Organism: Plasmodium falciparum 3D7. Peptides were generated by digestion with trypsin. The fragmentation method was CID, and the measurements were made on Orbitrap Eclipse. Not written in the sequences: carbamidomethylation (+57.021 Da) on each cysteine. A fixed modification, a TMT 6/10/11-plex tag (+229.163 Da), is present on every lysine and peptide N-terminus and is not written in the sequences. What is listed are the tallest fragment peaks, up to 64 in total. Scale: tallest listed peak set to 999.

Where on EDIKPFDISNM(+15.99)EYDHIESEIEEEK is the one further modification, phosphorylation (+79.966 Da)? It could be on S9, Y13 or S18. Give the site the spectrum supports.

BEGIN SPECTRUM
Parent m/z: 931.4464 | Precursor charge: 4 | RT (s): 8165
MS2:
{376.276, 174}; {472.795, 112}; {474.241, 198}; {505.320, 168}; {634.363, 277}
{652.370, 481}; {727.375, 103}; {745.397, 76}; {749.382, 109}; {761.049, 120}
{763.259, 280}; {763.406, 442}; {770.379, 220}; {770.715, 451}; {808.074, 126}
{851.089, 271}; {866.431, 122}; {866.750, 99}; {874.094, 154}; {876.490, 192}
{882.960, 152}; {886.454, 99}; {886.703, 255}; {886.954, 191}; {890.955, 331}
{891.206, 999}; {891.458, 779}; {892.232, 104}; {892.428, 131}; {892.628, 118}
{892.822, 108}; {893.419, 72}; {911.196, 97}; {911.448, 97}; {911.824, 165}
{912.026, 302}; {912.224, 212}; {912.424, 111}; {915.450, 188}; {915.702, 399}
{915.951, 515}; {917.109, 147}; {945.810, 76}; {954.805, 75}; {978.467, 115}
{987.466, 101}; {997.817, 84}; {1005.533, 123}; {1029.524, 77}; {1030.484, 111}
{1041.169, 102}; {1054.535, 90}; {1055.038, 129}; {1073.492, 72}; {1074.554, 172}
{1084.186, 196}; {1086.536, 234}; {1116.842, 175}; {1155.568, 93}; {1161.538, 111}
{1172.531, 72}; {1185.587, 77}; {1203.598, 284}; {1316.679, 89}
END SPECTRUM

Localized to S18: EDIKPFDISNM(+15.99)EYDHIES(+79.97)EIEEEK. The site that agrees with b15(3+) at 770.379, b17(3+) at 851.089 and b14(2+) at 1086.536 is S18 and not Y13. The fragment evidence, b15(3+) at 770.379, b17(3+) at 851.089 and b14(2+) at 1086.536, agrees with S18 but not with S9.

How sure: 99%
Peak assignments:
y1 376.276
y2 505.320
y3 634.363
y4 763.406
y5 876.490
y6 1005.533
y7 1172.531
b2 474.241
b4(2+) 472.795
b7(2+) 652.370
b11(2+) 882.960
b14(2+) 1086.536
b15(3+) 770.379
b16(3+) 808.074
b17(3+) 851.089
b20(3+) 987.466
b21(3+) 1030.484
b22(3+) 1073.492
y4-H2O 745.397
y7-H3PO4 1074.554
y8-H3PO4 1203.598
y9-H3PO4 1316.679
y10-H3PO4(2+) 727.375
y17-H3PO4(2+) 1161.538
p-CH4SO(4+) 915.450
b15(3+) isotope 770.715
p-CH4SO(4+) isotope 915.702
p-CH4SO(4+) 2nd isotope 915.951